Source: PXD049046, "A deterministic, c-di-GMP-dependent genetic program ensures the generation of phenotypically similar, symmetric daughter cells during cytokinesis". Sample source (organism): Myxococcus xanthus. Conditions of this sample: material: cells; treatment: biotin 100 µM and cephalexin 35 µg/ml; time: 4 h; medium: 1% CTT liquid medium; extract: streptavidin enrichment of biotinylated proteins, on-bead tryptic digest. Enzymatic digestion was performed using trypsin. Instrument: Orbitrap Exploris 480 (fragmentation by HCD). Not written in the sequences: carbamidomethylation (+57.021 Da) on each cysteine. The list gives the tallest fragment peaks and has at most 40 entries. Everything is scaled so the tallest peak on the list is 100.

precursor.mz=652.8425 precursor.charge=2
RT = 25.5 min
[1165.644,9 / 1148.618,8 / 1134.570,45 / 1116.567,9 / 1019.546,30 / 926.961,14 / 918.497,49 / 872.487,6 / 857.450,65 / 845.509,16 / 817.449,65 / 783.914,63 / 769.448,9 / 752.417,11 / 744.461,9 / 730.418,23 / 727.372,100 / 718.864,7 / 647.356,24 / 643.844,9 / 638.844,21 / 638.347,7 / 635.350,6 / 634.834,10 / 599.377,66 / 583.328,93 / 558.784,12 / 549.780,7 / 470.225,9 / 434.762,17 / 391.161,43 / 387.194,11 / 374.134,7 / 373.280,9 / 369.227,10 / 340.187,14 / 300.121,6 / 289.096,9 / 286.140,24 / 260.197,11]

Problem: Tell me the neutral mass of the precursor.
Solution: With 1.00728 as the proton mass, (m/z − 1.00728) × 2 = 1303.670 Da.

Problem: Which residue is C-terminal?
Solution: K = lysine.

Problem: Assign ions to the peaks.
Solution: 260.197: y2, 373.280: y3, 599.377: y5, 730.418: y6, 817.449: y7, 918.497: y8, 1019.546: y9, 1134.570: y10, 286.140: b3, 1116.567: y10-H2O, 558.784: y10-H2O^2, 470.225: b5-H2O, 340.187: internal PEL

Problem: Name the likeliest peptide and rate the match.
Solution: GLDTTSMPELLK (prob. 0.99)
Looks chimeric with: NEFLCQPAEVPFRPPR, charge 3, m/z 653.00; its peaks: 369.227: y3, 391.161: b3, 769.448: y6, 1165.644: y10